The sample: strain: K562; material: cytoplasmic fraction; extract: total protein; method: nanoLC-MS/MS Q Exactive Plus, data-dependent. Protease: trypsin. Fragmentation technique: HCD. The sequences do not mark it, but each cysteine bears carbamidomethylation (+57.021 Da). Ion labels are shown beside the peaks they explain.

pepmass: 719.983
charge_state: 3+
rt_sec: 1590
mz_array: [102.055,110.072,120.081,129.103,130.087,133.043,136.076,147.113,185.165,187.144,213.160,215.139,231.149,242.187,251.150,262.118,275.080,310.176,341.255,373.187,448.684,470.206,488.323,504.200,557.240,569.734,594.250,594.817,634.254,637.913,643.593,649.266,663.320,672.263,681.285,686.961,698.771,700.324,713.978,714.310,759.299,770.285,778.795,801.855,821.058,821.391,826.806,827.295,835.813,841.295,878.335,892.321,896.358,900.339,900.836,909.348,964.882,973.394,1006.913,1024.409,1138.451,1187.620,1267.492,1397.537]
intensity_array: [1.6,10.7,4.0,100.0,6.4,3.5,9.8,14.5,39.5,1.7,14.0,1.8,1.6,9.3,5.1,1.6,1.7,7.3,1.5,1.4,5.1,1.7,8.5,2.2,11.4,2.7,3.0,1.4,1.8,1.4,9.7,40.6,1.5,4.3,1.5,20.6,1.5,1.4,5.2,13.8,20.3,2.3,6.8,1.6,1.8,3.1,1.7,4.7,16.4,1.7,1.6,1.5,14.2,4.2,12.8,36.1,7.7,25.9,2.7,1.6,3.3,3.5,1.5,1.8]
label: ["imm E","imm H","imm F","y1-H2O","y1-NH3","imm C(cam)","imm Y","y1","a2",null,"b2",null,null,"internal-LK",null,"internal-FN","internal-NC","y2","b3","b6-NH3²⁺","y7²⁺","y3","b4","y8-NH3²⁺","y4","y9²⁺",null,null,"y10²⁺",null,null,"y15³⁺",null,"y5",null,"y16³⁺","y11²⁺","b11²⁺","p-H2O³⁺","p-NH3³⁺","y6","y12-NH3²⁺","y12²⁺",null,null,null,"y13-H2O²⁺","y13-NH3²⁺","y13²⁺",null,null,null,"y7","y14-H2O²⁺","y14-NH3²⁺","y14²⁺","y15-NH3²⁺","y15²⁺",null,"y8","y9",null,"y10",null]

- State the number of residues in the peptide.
  Peptide length = 17 residues.

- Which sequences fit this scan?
  VLKFNCEENQHSDSCYK, 99%